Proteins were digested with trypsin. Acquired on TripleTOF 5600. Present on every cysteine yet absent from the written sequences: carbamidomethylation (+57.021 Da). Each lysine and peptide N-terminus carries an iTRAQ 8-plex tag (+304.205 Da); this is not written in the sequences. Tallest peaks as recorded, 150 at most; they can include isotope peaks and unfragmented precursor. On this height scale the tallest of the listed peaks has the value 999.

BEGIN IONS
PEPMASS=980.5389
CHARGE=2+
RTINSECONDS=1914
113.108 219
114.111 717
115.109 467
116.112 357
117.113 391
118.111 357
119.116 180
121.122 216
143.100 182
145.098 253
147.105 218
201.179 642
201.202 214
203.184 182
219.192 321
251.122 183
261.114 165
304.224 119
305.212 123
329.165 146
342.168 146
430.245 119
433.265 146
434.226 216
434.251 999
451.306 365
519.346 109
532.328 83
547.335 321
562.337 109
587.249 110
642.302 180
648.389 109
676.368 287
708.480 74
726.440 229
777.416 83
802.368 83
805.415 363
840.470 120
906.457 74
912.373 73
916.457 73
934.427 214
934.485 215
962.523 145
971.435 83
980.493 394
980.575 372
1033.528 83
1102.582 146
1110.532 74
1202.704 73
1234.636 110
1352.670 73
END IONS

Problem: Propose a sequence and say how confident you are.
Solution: ELEEEVSNFQK (prob. 99%)

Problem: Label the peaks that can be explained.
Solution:
* 434.251 = b1
* 114.111 = reporter ion
* 115.109 = reporter ion
* 117.113 = reporter ion
* 805.415 = b4
* 116.112 = reporter ion
* 118.111 = reporter ion
* 547.335 = b2
* 726.440 = y3
* 113.108 = reporter ion
* 121.122 = reporter ion
* 119.116 = reporter ion
* 305.212 = cleaved tag
* 519.346 = a2
* 648.389 = a3
* 1033.528 = b6
* 916.457 = b5-H2O

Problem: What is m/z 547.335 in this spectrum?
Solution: m/z 547.335 is due to b2, that is, the first 2 residues (EL), charge 1+.